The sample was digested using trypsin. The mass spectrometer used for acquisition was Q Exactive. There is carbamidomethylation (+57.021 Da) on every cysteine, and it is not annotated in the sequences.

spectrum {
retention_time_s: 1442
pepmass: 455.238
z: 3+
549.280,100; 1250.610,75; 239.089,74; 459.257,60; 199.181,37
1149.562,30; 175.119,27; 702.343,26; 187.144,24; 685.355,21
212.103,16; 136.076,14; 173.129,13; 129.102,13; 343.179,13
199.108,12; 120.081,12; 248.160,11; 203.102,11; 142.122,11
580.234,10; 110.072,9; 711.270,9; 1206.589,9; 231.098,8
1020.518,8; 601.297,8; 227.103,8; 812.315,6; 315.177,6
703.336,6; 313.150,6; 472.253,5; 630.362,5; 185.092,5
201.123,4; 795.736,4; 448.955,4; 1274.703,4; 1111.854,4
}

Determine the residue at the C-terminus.
R (arginine).

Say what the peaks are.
{"y1": 175.12, "y4": 549.28, "y8": 1020.52, "y9": 1149.56, "y10": 1250.61, "a2": 187.14, "internal TVRD": 472.25, "Imm-Y": 136.08}

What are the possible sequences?
ITETVRDPNYR - very likely

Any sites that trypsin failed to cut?
n = 1; after R6.